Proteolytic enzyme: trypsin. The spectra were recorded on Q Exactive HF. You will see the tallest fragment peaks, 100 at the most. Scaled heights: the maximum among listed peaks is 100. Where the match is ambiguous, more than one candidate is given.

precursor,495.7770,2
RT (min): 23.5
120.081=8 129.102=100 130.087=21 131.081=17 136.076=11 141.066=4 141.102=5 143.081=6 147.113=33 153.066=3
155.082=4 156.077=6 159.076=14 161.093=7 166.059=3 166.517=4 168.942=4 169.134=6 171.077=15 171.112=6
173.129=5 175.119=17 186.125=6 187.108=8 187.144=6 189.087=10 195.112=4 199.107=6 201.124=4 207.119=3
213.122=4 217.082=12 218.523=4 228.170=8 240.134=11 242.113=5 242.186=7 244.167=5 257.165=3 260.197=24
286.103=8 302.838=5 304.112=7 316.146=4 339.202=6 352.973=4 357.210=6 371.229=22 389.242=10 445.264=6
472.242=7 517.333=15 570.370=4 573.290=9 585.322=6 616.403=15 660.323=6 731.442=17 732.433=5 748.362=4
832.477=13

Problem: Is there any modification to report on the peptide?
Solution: Negative.

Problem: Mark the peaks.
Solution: 129.102 is y1-H2O | 130.087 is y1-NH3 | 131.081 is a2 | 141.066 is b2-H2O | 147.113 is y1 | 159.076 is b2 | 242.113 is b3-H2O | 242.186 is y2-H2O | 260.197 is y2 | 286.103 is int STD-H2O | 304.112 is int STD | 357.210 is y6-H2O^2 | 371.229 is y3-H2O | 389.242 is y3 | 472.242 is int DVKE | 517.333 is y4 | 616.403 is y5 | 832.477 is y7

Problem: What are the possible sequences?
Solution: ASTDVKELK (99%)

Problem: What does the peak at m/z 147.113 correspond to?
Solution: The ion observed at m/z 147.113 is y1. It represents the last residue (K), charge 1+.